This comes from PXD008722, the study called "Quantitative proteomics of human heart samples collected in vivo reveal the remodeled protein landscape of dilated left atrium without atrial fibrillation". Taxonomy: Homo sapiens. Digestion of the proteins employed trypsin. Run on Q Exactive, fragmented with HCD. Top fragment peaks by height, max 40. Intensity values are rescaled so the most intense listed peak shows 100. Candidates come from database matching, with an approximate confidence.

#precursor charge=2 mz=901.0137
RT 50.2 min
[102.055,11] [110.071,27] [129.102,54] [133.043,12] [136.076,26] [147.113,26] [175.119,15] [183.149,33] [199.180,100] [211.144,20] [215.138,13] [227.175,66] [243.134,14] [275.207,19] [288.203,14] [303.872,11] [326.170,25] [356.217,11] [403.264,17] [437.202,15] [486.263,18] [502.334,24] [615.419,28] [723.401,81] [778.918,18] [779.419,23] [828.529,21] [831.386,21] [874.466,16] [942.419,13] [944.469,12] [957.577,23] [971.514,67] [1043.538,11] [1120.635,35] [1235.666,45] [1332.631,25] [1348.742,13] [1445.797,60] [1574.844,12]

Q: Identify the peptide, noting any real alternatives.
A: LIEPLDYENVIVQKK - 0.90

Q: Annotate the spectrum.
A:
mz,ion
102.06,E immonium
129.10,y1-H2O
136.08,Y immonium
147.11,y1
183.15,internal-PL-CO
199.18,a2
211.14,internal-PL
215.14,internal-IE-CO
227.18,b2
243.13,internal-IE
275.21,y2
326.17,internal-PLD
356.22,b3
403.26,y3
502.33,y4
615.42,y5
723.40,y12²⁺
778.92,y13-H2O²⁺
779.42,y13-H2O²⁺+i
828.53,y7
957.58,y8
1120.64,y9
1235.67,y10
1348.74,y11
1445.80,y12
1574.84,y13